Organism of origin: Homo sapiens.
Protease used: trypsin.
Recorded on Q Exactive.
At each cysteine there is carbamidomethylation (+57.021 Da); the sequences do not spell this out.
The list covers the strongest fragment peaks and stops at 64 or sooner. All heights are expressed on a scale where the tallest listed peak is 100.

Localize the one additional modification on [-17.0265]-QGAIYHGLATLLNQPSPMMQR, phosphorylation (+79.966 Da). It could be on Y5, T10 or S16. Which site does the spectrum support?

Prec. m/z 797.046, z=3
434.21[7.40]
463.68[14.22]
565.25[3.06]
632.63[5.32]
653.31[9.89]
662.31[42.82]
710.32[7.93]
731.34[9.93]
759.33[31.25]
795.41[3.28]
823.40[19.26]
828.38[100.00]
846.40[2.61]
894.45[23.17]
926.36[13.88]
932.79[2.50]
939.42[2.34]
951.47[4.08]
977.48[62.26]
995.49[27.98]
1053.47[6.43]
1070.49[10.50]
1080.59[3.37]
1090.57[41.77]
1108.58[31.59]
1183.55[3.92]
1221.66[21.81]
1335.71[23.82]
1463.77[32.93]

The position is S16, as in [-17.0265]-QGAIYHGLATLLNQPS[+79.9663]PMMQR. b_10 at 995.49, b_11 at 1108.58 and b_14 at 1463.77 can be explained by S16 but not by T10. For b_10 at 995.49, b_11 at 1108.58 and b_14 at 1463.77, S16 gives a match and placement on Y5 gives none.

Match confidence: secure, 99%
Peaks accounted for: 828.38 y_7-H3PO4; 977.48 b_10-H2O; 662.31 y_5; 1090.57 b_11-H2O; 1463.77 b_14; 1108.58 b_11; 995.49 b_10; 1335.71 b_13; 894.45 b_9; 1221.66 b_12; 823.40 b_8; 463.68 y_7++; 926.36 y_7; 1070.49 y_9-H3PO4; 731.34 y_6-H3PO4; 653.31 b_6; 710.32 b_7; 1080.59 a_11